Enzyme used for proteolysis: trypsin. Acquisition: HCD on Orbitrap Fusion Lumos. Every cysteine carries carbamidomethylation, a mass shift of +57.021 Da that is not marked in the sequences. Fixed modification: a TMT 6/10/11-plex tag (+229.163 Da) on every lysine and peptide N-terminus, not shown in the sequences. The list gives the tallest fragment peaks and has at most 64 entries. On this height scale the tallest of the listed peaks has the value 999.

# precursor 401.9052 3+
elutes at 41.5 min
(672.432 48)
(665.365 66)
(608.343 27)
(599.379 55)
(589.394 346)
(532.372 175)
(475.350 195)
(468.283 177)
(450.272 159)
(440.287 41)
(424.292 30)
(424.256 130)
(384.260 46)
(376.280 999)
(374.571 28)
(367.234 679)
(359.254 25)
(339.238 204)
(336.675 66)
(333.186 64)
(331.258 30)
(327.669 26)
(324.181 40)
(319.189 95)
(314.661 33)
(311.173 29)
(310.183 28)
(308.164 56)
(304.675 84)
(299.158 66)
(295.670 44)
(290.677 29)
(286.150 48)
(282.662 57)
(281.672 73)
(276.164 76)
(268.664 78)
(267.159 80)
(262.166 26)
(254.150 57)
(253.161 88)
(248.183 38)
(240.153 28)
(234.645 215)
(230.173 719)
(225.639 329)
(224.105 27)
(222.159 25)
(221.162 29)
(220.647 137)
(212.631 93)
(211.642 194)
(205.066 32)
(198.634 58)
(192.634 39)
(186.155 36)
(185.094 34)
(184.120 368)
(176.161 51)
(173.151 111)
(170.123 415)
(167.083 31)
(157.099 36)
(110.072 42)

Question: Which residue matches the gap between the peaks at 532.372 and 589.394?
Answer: Subtraction gives 57.022, which matches the residue mass of glycine (G) (57.021).

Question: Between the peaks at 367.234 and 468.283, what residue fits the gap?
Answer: Difference 101.049, in line with threonine (T) (residue mass 101.048).

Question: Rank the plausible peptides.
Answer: HTM[Oxidation]GGVK
Confidence: very high
Not ruled out: -

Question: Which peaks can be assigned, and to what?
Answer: {"y1+": 376.28, "tag ion": 230.17, "b1+": 367.23, "b1++": 184.12, "y4+": 589.39, "b2-H2O++": 225.64, "b2++": 234.65, "a1+": 339.24, "y2+": 475.35, "b2+": 468.28, "y3+": 532.37, "b2-H2O+": 450.27, "b3-H2O++": 299.16, "b4++": 336.68, "b5-CH4SO+": 665.37, "b3++": 308.16, "y5-CH4SO+": 672.43, "Imm-H": 110.07, "a2+": 440.29, "internal GV": 157.10, "internal M[Oxidation]G": 205.07, "b4-CH4SO+": 608.34, "b4-H2O++": 327.67, "y1-NH3+": 359.25}

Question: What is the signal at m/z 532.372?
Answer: The peak at m/z 532.372 is the ion y3+, which here means the last 3 residues (GVK), charge 1+.